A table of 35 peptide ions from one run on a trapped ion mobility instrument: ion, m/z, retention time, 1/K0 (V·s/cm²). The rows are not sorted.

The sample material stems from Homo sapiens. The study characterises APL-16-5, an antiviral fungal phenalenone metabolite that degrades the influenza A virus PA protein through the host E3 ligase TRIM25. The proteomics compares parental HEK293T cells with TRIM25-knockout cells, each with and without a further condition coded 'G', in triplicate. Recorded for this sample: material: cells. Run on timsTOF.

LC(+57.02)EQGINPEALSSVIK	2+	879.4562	63.1	1.092
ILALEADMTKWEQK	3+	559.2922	57.3	0.847
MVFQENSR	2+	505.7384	17.5	0.857
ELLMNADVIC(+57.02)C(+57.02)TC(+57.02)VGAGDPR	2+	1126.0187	61.4	1.240
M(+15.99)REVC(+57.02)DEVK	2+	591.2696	7.3	0.927
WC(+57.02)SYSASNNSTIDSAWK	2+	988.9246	43.7	1.162
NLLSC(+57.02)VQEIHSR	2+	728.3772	39.8	1.046
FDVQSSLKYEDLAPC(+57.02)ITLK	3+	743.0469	68.2	0.920
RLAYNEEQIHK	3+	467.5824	9.8	0.761
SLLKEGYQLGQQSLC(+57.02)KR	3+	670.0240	53.3	0.900
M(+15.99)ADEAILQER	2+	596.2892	23.5	0.903
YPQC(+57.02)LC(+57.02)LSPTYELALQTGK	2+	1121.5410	67.4	1.254
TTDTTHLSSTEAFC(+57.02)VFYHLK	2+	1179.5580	59.9	1.303
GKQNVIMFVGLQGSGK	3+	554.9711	47.6	0.777
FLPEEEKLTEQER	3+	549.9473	29.7	0.832
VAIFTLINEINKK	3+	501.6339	70.7	0.837
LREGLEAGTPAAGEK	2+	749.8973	14.4	1.014
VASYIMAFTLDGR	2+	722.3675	70.8	1.006
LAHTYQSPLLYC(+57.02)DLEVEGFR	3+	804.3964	66.6	0.975
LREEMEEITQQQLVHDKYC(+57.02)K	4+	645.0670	32.4	0.909
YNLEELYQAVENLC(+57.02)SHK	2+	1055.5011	81.8	1.301
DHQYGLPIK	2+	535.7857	28.6	0.844
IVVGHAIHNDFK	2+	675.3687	18.1	1.047
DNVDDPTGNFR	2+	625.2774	23.1	0.902
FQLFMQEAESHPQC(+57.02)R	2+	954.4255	44.9	1.174
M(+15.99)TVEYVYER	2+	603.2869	24.7	0.931
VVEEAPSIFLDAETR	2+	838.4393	60.8	1.081
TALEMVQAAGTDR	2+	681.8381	35.6	0.975
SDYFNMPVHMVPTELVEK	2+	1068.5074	69.2	1.223
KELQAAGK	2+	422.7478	5.4	0.771
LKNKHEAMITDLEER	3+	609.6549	17.4	0.882
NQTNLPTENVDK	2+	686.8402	17.0	0.965
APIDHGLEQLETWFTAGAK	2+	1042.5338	81.6	1.232
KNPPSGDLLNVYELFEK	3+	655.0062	75.5	0.856
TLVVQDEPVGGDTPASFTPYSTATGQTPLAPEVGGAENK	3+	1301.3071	68.7	1.165